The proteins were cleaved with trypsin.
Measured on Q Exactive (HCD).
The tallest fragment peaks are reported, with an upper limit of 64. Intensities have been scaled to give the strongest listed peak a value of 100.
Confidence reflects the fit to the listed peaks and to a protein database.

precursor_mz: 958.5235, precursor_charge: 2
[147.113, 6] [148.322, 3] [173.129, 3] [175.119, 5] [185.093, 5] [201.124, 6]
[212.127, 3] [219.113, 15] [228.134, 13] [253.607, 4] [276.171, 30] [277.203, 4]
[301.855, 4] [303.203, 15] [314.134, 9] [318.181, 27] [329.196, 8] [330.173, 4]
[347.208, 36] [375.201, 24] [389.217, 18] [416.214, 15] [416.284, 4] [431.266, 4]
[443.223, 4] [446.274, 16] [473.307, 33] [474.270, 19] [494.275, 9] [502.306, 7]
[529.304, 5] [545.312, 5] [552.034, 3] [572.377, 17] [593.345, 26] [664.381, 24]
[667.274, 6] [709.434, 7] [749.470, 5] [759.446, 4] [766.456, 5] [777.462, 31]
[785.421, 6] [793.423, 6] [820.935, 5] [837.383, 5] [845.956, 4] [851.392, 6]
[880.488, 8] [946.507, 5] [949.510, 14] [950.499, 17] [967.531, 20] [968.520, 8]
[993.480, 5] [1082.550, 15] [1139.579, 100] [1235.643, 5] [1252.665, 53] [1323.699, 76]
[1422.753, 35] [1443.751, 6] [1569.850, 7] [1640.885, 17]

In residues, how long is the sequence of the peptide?
It contains 19 residues.

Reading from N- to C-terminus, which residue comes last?
K, lysine.

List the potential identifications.
FKAFVAIGDSNGHVGLGVK
Conf.: near certain
Competing matches: none in contention

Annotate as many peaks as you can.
{"147.113": "y1", "219.113": "AF internal", "228.134": "GLG internal", "276.171": "b2", "303.203": "y3", "318.181": "AFV internal", "329.196": "b3-H2O", "347.208": "b3", "389.217": "AFVA internal", "416.284": "y4", "431.266": "FVAI internal", "446.274": "KAFV internal", "473.307": "y5", "494.275": "b4", "572.377": "y6", "593.345": "b5", "664.381": "b6", "709.434": "y7", "749.470": "a7", "759.446": "b7-H2O", "766.456": "y8", "777.462": "b7", "785.421": "y16^2", "820.935": "y17^2", "880.488": "y9", "949.510": "b9", "950.499": "y10-NH3", "967.531": "y10", "1082.550": "y11", "1139.579": "y12", "1235.643": "y13-NH3", "1252.665": "y13", "1323.699": "y14", "1422.753": "y15", "1443.751": "b14", "1569.850": "y16", "1640.885": "y17"}